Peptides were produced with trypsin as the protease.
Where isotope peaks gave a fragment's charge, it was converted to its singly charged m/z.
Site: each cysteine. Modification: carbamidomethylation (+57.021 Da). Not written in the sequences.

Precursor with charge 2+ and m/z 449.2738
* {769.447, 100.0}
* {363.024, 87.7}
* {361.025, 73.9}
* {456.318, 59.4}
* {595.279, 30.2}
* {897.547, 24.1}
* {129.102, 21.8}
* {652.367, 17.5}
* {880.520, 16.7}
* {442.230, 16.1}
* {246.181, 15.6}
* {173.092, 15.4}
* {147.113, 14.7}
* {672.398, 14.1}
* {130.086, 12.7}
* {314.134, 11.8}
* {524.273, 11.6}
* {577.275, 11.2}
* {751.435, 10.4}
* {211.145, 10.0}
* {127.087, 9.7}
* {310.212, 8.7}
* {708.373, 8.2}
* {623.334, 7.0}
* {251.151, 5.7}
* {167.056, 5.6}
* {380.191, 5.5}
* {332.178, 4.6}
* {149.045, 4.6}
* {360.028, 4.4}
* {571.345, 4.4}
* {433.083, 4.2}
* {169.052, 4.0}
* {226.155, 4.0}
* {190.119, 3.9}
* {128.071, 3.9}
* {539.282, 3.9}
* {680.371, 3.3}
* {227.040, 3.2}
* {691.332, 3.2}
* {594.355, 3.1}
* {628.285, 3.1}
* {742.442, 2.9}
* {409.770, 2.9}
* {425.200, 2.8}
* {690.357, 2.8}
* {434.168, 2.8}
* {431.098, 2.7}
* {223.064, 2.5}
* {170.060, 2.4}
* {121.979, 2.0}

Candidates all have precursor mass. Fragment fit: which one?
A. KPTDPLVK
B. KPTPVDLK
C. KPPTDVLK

Candidate A, KPTDPLVK.

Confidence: very high
Interpreted peaks: 147.113 y_1 | 246.181 y_2 | 456.318 y_4 | 571.345 y_5 | 672.398 y_6 | 769.447 y_7 | 226.155 b_2 | 442.230 b_4 | 539.282 b_5 | 652.367 b_6 | 751.435 b_7 | 129.102 y_1-H2O | 130.086 y_1-NH3 | 425.200 b_4-NH3 | 897.547 p | 310.212 int(PLV) | 314.134 int(PTD) | 524.273 int(PTDPL)